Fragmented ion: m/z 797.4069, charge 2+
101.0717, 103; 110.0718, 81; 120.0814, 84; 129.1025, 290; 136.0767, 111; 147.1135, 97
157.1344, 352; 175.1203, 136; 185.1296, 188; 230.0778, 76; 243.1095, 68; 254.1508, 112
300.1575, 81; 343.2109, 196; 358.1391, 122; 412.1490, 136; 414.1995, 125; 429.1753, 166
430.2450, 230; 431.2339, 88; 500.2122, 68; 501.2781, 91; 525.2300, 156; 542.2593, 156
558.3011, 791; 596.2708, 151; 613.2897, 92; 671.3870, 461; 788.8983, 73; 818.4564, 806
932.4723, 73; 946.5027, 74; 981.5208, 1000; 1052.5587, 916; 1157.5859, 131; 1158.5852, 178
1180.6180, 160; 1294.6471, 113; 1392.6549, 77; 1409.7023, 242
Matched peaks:
y1	175.1203
y3	343.2109
y4	430.2450
y5	501.2781
y6	558.3011
y7	671.3870
y8	818.4564
y9	981.5208
y10	1052.5587
y11	1180.6180
b2	185.1296
b3	300.1575
b4	414.1995
b5	542.2593
y13-NH3	1392.6549
b5-NH3	525.2300
b6-NH3	596.2708
a2	157.1344
prec-NH3++	788.8983
int. DN	230.0778
int. NQ	243.1095
int. DNQ	358.1391
int. DNQA	429.1753
immonium Q	101.0717
immonium F	120.0814
immonium Y	136.0767
Matches: {"AIDNQAYFIGASPAR": "very high, 99%"}
Modifications: none
Monoisotopic mass: 1592.7947 Da
Precursor error: +2.8 ppm
Matched intensity: 79%
Measured neutral mass: 1592.799 Da
Stretches of unproven order: A1-I2, P13-A14

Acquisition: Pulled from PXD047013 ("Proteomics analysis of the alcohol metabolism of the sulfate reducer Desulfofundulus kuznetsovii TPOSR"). The sample material stems from Desulfofundulus sp. TPOSR. Recorded for this sample: strain: TPOSR (DSM 110707); genome: GCF_011393055.1; material: cells; treatment: lactate (20 mM) as electron donor; time: mid-exponential phase. Protease for the digest: trypsin. For these measurements the instrument was Orbitrap Exploris 480 and fragmentation was done by HCD.